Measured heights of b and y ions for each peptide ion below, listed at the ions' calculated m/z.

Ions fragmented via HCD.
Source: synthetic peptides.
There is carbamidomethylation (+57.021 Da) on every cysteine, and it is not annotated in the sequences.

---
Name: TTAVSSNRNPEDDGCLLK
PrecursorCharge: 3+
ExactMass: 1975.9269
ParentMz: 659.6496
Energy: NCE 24
productMz: [147.113,203.103,260.197,274.140,373.208,373.281,460.240,466.233,523.745,579.281,590.333,636.794,658.817,705.360,715.838,722.819,759.354,802.870,820.387,852.404,859.376,887.923,931.459,938.447,1046.482]
intensity: [4,30,2,18,11,1,1,4,10,2,5,1,2,5,5,1,21,100,8,49,1,99,4,4,4]
ann: ["y1","b2","y2","b3","b4","y3","b5","b9++","y9++","b11++","y5","b12++","y11++","y6","y12++","b14++","y13++","y14++","y7","y15++","b16++","y16++","b9","y17++","y9"]

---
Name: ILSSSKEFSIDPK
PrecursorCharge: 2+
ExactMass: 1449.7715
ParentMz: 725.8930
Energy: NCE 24
productMz: [147.113,227.175,244.166,314.207,359.193,559.309,569.293,604.314,612.809,616.366,669.351,706.377,745.409,835.420,892.477,963.515,979.509,1050.547,1092.594,1137.579,1207.620,1224.611]
intensity: [1,6,100,1,3,2,1,1,22,1,10,2,4,5,4,4,1,4,3,3,79,12]
ann: ["y1","b2","y2","b3","y3","y5","y10++","b11++","y11++","b6","y12++","y6","b7","y7","b8","y8","b9","y9","b10","y10","b11","y11"]

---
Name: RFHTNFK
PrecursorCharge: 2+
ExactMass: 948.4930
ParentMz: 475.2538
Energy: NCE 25
productMz: [147.113,294.181,304.177,328.667,397.203,402.201,408.224,441.236,509.272,542.283,646.331,656.326,793.399,803.395]
intensity: [56,58,10,82,2,61,19,37,29,19,11,92,13,100]
ann: ["y1","y2","b2","b5++","y6++","b6++","y3","b3","y4","b4","y5","b5","y6","b6"]

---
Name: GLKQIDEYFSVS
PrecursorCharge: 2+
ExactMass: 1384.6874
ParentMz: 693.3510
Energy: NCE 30
productMz: [106.050,171.113,205.118,292.150,299.208,392.714,427.266,439.219,474.245,540.350,591.295,602.282,655.377,784.420,947.483,1094.552,1181.584,1215.589]
intensity: [2,10,100,20,11,7,37,9,8,45,10,3,35,83,93,25,43,6]
ann: ["y1","b2","y2","y3","b3","b7++","b4","y4","b8++","b5","b10++","y5","b6","b7","b8","b9","b10","y10"]

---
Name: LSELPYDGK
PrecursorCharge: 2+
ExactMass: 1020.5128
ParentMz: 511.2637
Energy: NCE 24
productMz: [147.113,201.123,204.134,290.142,319.161,330.166,346.684,411.206,443.250,454.722,482.225,540.303,579.277,692.361,703.366,818.393,821.404,875.415,908.436]
intensity: [1,35,8,8,4,34,1,2,13,3,3,1,100,32,1,1,52,1,50]
ann: ["y1","b2","y2","y5++","y3","b3","y6++","y7++","b4","y8++","y4","b5","y5","y6","b6","b7","y7","b8","y8"]

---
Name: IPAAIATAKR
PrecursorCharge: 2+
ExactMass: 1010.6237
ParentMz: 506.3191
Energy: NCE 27
productMz: [175.119,211.144,282.181,303.214,330.214,353.218,365.732,374.251,401.251,449.777,466.302,475.299,537.340,546.336,659.420,709.424,730.457,801.494,837.519,898.547]
intensity: [3,5,3,1,1,7,2,1,4,100,3,4,1,14,9,1,9,16,1,6]
ann: ["y1","b2","b3","y2","y6++","b4","y7++","y3","y8++","y9++","b5","y4","b6","y5","y6","b8","y7","y8","b9","y9"]

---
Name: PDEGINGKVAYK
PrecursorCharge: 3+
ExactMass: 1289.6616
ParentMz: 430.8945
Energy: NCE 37
productMz: [147.113,213.087,310.176,342.130,381.213,399.151,475.277,480.282,512.235,608.377,665.398,779.441]
intensity: [100,41,56,19,40,45,6,28,9,8,12,23]
ann: ["y1","b2","y2","b3","y3","b4","y9++","y4","b5","y5","y6","y7"]

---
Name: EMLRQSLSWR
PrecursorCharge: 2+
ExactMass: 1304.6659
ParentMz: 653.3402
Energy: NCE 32
productMz: [175.119,261.090,361.198,448.230,523.299,530.276,561.314,588.819,648.346,745.366,776.405,858.450,945.482,1131.562]
intensity: [100,28,14,32,13,14,16,80,36,11,65,26,41,30]
ann: ["y1","b2","y2","y3","y8++","b4","y4","y9++","y5","b6","y6","b7","b8","b9"]

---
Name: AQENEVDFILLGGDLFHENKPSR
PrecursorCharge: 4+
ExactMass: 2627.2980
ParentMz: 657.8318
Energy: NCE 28
productMz: [175.119,200.103,329.146,359.204,433.886,434.225,452.893,487.299,490.588,507.759,528.283,564.301,601.342,621.815,650.326,653.343,678.836,730.384,735.378,791.920,810.408,867.443,933.395,1014.489,1014.512,1046.479,1159.563]
intensity: [1,1,1,3,1,2,1,1,11,1,2,4,2,2,15,1,100,3,61,12,2,3,1,1,1,13,5]
ann: ["y1","b2","b3","y3","y11+++","y7++","y12+++","y4","y13+++","y8++","y14+++","y9++","y5","y10++","y11++","y17+++","y12++","y6","y13++","y14++","y21+++","y7","b8","b18++","y8","b9","b10"]